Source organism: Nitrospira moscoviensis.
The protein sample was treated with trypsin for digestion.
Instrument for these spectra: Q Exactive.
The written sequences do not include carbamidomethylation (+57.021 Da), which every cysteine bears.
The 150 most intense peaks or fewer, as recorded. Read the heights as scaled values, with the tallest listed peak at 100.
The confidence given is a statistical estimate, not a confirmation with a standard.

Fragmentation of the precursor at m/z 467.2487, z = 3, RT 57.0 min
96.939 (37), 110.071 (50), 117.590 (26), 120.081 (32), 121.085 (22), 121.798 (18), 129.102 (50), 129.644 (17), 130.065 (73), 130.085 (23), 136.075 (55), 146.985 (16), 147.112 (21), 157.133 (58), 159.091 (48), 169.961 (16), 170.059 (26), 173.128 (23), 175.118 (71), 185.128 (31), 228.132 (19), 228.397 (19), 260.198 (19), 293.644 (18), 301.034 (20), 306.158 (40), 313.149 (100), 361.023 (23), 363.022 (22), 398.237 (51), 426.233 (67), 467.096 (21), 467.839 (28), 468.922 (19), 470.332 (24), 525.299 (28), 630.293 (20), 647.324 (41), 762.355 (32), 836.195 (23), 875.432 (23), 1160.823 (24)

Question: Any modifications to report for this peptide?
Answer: No.

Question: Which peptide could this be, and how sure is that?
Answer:
- PTNIVIDNNLMR, probability 99%

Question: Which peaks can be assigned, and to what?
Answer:
- 175.12: y1+
- 306.16: y2+
- 313.15: b3+
- 398.24: a4+
- 426.23: b4+
- 525.30: b5+
- 630.29: y5-NH3+
- 647.32: y5+
- 762.36: y6+
- 875.43: y7+

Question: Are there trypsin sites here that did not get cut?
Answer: No, none.

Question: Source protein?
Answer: Antitoxin VapB11 (NITMOv2_3725, A0A0K2GHL0), residues 2 to 13.

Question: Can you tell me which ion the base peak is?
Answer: The peak at m/z 313.149 is b3+: the first 3 residues (PTN), charge 1+.